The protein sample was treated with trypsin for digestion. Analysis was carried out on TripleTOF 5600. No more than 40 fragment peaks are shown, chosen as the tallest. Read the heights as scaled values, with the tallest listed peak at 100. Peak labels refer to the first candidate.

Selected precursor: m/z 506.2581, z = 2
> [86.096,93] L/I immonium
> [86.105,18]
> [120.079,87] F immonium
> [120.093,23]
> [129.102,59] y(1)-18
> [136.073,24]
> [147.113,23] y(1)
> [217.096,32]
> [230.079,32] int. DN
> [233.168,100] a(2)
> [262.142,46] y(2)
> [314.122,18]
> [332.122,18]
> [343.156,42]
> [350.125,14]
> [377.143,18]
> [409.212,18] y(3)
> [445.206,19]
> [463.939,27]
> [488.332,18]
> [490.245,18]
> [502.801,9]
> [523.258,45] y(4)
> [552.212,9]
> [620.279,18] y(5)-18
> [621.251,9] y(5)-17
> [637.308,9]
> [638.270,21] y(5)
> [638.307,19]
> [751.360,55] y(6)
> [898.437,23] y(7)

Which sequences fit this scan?
  LFIDNFDK	99%

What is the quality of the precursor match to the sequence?
Against the calculated m/z of 506.2609, the error is -5.6 ppm.

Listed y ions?
y1, y2, y3, y4, y5, y6 and y7.